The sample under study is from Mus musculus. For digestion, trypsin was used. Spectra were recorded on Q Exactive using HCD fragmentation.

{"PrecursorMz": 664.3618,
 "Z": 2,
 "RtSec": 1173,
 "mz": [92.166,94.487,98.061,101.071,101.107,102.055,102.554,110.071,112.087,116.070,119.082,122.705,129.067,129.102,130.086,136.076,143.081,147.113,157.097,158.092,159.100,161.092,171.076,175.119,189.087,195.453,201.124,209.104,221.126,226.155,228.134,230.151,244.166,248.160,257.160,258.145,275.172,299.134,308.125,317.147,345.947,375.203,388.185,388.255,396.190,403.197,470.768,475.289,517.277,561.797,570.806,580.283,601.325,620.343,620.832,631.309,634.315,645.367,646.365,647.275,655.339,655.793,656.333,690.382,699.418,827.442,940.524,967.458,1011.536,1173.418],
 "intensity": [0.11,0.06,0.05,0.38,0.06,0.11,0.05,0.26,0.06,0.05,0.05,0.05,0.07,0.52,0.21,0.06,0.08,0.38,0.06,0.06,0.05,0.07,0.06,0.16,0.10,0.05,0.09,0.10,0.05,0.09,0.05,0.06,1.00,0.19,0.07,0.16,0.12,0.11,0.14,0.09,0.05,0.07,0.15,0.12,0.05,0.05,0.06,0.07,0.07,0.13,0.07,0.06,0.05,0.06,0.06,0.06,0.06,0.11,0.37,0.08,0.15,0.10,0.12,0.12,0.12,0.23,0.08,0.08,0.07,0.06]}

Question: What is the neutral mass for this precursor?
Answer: Mass (neutral) 1326.709 Da, computed as (m/z − 1.00728) × 2.

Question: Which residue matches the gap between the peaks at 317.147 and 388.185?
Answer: The gap is 71.038, which matches alanine (A), residue mass 71.037.

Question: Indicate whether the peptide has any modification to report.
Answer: No modifications to list.

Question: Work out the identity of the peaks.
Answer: [(147.113, "y1"), (248.160, "y2"), (475.289, "y4"), (690.382, "y6"), (827.442, "y7"), (940.524, "y8"), (470.768, "y8++"), (620.832, "y11++"), (189.087, "b2"), (317.147, "b3"), (388.185, "b4"), (967.458, "b9"), (129.102, "y1-H2O"), (130.086, "y1-NH3"), (230.151, "y2-H2O"), (561.797, "y10-NH3++"), (171.076, "b2-H2O"), (299.134, "b3-H2O"), (161.092, "a2"), (655.339, "p-H2O++"), (101.071, "immonium Q"), (101.107, "immonium K"), (110.071, "immonium H")]

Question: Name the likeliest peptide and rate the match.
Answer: STQALHNTNLTK (high)